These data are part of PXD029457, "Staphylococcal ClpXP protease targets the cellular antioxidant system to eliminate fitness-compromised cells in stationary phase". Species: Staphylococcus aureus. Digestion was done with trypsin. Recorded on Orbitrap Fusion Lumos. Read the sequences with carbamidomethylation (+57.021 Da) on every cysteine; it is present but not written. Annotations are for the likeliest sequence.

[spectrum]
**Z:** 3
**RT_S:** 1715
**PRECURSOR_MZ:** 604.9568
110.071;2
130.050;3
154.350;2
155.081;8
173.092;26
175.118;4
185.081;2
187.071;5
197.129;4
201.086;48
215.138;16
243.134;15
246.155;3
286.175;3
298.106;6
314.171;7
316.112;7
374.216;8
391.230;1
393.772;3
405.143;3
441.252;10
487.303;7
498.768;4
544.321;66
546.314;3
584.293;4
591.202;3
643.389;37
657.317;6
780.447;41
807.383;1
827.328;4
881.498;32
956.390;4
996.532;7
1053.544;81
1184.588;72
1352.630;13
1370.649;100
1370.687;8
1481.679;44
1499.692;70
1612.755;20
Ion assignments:
110.071 → imm H
173.092 → a2
175.118 → y1
187.071 → int EG
201.086 → b2
215.138 → int EI-CO
243.134 → int EI
246.155 → y2
286.175 → a3
298.106 → int EGE-H2O
314.171 → b3
316.112 → int EGE
374.216 → y3
405.143 → int MGDT
441.252 → y8^2
487.303 → y4
498.768 → y9^2
544.321 → y5
643.389 → y6
657.317 → y12^2
780.447 → y7
881.498 → y8
996.532 → y9
1053.544 → y10
1184.588 → y11
1352.630 → y13-H2O
1370.649 → y13
1481.679 → y14-H2O
1499.692 → y14
1612.755 → y15
Putative peptide: AEIEGEMGDTHVGLQAR [0.99]
Modifications: none | Elemental formula: C74H121N23O28S | Mass error: +0.7 ppm | Share of listed intensity explained: 94% | Cleavages seen: 15 of 16 | Observed mass: 1811.849 Da | Residues the ladder does not order: A1-E2